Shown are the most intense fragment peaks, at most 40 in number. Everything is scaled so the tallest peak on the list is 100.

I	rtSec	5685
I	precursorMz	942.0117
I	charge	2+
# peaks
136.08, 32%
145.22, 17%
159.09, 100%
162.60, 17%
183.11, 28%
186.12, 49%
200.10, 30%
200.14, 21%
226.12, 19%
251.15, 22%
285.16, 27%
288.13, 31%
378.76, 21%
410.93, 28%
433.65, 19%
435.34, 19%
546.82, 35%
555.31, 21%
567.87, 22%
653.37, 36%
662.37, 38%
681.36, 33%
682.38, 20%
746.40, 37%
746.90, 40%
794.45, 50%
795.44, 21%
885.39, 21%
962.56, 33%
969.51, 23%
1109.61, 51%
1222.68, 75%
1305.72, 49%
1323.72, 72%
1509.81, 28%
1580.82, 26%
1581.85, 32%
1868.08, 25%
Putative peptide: NVPVRDIPAFLTWAQVG
Confidence: probable
Competing matches: none in contention
Theoretical neutral mass: 1882.0101 Da
Precursor mass error: -0.7 ppm
Share of listed intensity explained: 61%
Bonds covered: 8 of 16
Protein match: Telomerase-binding protein EST1A (Smg6, P61406)
Species: Mus musculus
Observed mass: 1882.009 Da
Ion assignments:
| m/z | ion |
|---|---|
| 681.36 | b6+ |
| 794.45 | b7+ |
| 962.56 | b9+ |
| 1109.61 | b10+ |
| 555.31 | b10++ |
| 1222.68 | b11+ |
| 1323.72 | b12+ |
| 662.37 | b12++ |
| 1509.81 | b13+ |
| 1580.82 | b14+ |
| 1305.72 | b12-H2O+ |
| 653.37 | b12-H2O++ |
| 746.40 | b13-H2O++ |
| 746.90 | b13-NH3++ |
| 186.12 | a2+ |
| 288.13 | internal TW |
| 159.09 | W immonium |

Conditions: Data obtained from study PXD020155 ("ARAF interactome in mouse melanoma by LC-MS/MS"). Taxon: Mus musculus. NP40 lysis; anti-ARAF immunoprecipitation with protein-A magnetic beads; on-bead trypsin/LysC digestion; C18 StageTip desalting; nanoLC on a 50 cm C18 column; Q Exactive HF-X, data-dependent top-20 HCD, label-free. Recorded for this sample: strain: NRAS-mutated mouse melanoma cells; material: cultured melanoma cells; medium: HAM F-12 with 10% fetal bovine serum; extract: anti-ARAF immunoprecipitation, on-bead tryptic digest. The peptides come from proteins digested with trypsin. Spectra from Q Exactive HF-X, fragmentation method HCD.